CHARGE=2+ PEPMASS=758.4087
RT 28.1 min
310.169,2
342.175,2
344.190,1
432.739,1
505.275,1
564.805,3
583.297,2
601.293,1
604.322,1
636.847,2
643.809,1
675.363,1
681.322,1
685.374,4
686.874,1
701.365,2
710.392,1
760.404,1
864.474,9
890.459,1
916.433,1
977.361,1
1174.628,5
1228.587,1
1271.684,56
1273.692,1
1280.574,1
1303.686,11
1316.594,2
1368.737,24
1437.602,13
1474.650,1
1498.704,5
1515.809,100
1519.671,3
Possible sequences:
  FPPPNVPGPRFPPP (0.90)
Mods: none | Chemical formula: C75H106N18O16 | Matched intensity: 80% | Bonds covered: 7 of 13 | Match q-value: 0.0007 | Cleavage: one end was not made by the enzyme | Stretches of unproven order: P4-V6, P7-G8, P9-F11
Marked peaks: 310.169 y3+ | 342.175 b3+ | 432.739 y8++ | 505.275 internal-PPPNV | 710.392 y6+ | 864.474 y8+ | 1174.628 y11+ | 1271.684 y12+ | 1303.686 b12+ | 1368.737 y13+ | 1515.809 precursor+

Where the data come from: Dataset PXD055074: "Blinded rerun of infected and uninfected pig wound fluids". Organism of origin: Sus scrofa domesticus. Recorded for this sample: material: wound fluid from dressing; time: 24 hours post infection (day 1); extract: endogenous peptides (30 kDa filtrate). The digest was prepared with trypsin. Analysis was carried out on timsTOF HT.